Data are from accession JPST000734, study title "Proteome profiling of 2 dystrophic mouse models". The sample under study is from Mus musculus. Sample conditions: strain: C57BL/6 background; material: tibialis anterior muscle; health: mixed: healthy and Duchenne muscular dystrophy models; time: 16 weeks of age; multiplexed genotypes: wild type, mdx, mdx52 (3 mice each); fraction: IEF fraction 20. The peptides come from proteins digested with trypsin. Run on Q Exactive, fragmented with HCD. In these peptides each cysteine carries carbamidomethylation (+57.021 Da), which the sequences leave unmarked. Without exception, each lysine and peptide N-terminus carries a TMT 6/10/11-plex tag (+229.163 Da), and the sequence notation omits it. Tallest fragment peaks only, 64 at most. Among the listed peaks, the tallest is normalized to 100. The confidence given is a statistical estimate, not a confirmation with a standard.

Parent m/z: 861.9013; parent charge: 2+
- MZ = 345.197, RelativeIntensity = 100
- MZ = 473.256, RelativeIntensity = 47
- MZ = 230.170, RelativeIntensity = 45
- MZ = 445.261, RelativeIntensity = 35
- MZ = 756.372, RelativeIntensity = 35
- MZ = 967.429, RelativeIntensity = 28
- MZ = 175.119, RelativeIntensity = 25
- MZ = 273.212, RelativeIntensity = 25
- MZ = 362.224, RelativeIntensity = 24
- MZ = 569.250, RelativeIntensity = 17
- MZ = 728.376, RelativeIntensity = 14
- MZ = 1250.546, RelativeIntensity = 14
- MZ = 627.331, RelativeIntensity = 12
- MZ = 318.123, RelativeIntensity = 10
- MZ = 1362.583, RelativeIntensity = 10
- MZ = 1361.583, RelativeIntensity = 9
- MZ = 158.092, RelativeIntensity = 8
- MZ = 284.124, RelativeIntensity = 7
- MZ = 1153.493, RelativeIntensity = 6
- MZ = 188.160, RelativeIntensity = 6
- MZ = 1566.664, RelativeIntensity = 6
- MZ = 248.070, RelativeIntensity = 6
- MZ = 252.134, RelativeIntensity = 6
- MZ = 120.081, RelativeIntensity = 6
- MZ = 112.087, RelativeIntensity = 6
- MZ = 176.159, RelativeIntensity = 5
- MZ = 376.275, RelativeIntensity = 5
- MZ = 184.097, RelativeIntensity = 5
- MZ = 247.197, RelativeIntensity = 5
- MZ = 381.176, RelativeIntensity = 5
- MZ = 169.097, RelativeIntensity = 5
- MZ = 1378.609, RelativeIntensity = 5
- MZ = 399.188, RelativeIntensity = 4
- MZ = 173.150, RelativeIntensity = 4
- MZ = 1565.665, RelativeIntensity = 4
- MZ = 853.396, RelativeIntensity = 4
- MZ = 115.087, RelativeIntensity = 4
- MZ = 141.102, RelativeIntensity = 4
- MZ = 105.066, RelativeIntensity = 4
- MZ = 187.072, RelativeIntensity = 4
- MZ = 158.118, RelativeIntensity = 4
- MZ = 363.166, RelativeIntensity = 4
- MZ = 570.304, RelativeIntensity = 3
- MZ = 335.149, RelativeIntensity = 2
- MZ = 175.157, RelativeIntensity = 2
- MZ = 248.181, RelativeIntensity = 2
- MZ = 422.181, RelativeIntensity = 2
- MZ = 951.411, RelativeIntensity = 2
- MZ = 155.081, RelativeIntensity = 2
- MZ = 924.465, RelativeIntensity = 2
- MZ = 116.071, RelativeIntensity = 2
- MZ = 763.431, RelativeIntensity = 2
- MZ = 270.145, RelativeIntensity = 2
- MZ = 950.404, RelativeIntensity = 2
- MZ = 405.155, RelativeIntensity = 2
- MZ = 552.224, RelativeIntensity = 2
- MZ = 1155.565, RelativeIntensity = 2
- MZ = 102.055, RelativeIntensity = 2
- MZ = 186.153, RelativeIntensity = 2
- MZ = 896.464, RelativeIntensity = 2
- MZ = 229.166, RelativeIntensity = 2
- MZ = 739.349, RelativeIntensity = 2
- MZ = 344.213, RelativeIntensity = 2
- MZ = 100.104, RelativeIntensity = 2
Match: DQPGEPATEFSCR
How sure: confident, 99%
Chemical formula: C69[13C]4H112N19[15N]O26S; Theoretical neutral mass: 1721.7882 Da; Error: -0.1 ppm; Matched intensity: 80%; Bond coverage: 10 of 12; Source protein: Chondroitin sulfate proteoglycan 4 (Cspg4, Q8VHY0); Position in protein: 608-620; Organism: Mus musculus; Order taken from the database: P6-A7, T8-E9
Assignments:
y1: 175.119
y2: 335.149
y3: 422.181
y4: 569.250
y8: 967.429
y10: 1153.493
y11: 1250.546
y12: 1378.609
b1: 345.197
b2: 473.256
b3: 570.304
b4: 627.331
b5: 756.372
b7: 924.465
y1-NH3: 158.092
y2-NH3: 318.123
y3-NH3: 405.155
y4-NH3: 552.224
y8-NH3: 950.404
y12-NH3: 1361.583
b5-NH3: 739.349
a2: 445.261
a5: 728.376
a7: 896.464
parent-NH3²⁺: 853.396
internal-PA-CO: 141.102
internal-PG: 155.081
internal-PA: 169.097
internal-GE: 187.072
internal-SC: 248.070
internal-PAT-H2O: 252.134
internal-PAT: 270.145
internal-PGE: 284.124
internal-PGEP: 381.176
internal-EPAT: 399.188
immonium E: 102.055
immonium R-NH3: 112.087
immonium F: 120.081
intact tag: 230.170
y8-NH3 isotope: 951.411
y12-NH3 isotope: 1362.583